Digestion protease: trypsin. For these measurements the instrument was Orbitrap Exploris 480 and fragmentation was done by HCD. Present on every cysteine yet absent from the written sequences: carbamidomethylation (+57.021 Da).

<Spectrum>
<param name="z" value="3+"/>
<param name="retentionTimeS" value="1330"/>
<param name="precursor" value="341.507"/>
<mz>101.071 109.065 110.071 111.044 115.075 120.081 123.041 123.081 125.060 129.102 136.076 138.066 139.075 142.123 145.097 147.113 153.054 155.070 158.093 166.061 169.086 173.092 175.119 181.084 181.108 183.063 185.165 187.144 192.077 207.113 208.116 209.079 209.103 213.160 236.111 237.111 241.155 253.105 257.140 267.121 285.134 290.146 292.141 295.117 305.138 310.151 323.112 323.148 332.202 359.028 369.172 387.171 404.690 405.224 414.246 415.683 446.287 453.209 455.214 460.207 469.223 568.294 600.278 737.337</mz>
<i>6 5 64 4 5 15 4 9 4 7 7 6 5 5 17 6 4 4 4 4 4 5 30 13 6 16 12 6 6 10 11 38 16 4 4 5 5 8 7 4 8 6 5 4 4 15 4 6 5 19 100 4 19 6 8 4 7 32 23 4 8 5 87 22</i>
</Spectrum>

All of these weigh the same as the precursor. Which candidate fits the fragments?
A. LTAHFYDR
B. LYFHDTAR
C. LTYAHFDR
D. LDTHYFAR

Select A (LTAHFYDR). The b and y ion matches total 8 for A, 2 for B, 4 for C and 2 for D.

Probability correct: 99%
Ion assignments: y5²⁺ = 369.17, y4 = 600.28, immonium H = 110.07, y3 = 453.21, y1 = 175.12, y7²⁺ = 455.21, y5 = 737.34, y6²⁺ = 404.69, int(TA-CO) = 145.10, int(AH) = 209.10, immonium F = 120.08, int(TAH) = 310.15, int(HF) = 285.13, int(HF-CO) = 257.14, immonium Y = 136.08, a2 = 187.14, b4-H2O = 405.22, int(AH-CO) = 181.11, y2 = 290.15, int(TAH-H2O) = 292.14, int(TA) = 173.09, y1-NH3 = 158.09